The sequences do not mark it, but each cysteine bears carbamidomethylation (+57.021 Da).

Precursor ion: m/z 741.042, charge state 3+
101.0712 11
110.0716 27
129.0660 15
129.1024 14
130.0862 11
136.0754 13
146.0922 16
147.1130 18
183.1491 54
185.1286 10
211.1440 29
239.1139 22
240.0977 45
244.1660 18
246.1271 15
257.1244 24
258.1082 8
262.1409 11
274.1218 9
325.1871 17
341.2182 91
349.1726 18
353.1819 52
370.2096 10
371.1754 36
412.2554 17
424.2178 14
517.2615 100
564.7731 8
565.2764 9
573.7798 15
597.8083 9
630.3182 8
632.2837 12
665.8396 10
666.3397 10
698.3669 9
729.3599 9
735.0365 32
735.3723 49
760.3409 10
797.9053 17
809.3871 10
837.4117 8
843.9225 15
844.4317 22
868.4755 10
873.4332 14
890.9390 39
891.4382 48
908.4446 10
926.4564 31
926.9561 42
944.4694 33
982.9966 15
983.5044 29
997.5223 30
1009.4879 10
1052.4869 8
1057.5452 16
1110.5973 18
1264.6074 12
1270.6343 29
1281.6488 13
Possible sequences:
1. QQLAGEAEISHLALQDPASDK, probability 99%
Molecular formula: C94H153N27O35
Calculated monoisotopic mass: 2220.1022 Da
Matched intensity: 67%
Bond coverage: 15 of 20
Protein: Transforming acidic coiled-coil-containing protein 2 (TACC2, O95359)
Measured neutral mass: 2220.104 Da
Stretches of unproven order: G5-E6, A7-I9, P17-A18
Peak identities:
m/z 101.0712: a1
m/z 110.0716: H immonium
m/z 129.0660: internal AG
m/z 129.1024: y1-18
m/z 130.0862: y1-17
m/z 147.1130: y1
m/z 185.1286: internal LA
m/z 239.1139: b2-18
m/z 240.0977: b2-17
m/z 257.1244: b2
m/z 258.1082: internal AGE
m/z 262.1409: y2
m/z 349.1726: y3
m/z 353.1819: b3-17
m/z 370.2096: b3
m/z 424.2178: b4-17
m/z 517.2615: y5
m/z 573.7798: b11-18^2
m/z 597.8083: y11^2
m/z 630.3182: b12-18^2
m/z 632.2837: y6
m/z 665.8396: b13-18^2
m/z 666.3397: b13-17^2
m/z 735.0365: precursor-18^3
m/z 735.3723: precursor-17^3
m/z 760.3409: y7
m/z 797.9053: y15^2
m/z 809.3871: b8-18
m/z 843.9225: b16-18^2
m/z 844.4317: b16-17^2
m/z 873.4332: y8
m/z 890.9390: y17^2
m/z 891.4382: y17^2 M+1
m/z 926.4564: y18^2
m/z 926.9561: y18^2 M+1
m/z 944.4694: y9
m/z 982.9966: y19^2
m/z 983.5044: y19^2 M+1
m/z 1009.4879: b10-18
m/z 1057.5452: y10
m/z 1264.6074: y12-17
m/z 1281.6488: y12

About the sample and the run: Sample from Homo sapiens. The peptides come from proteins digested with trypsin. Fragmentation used: HCD.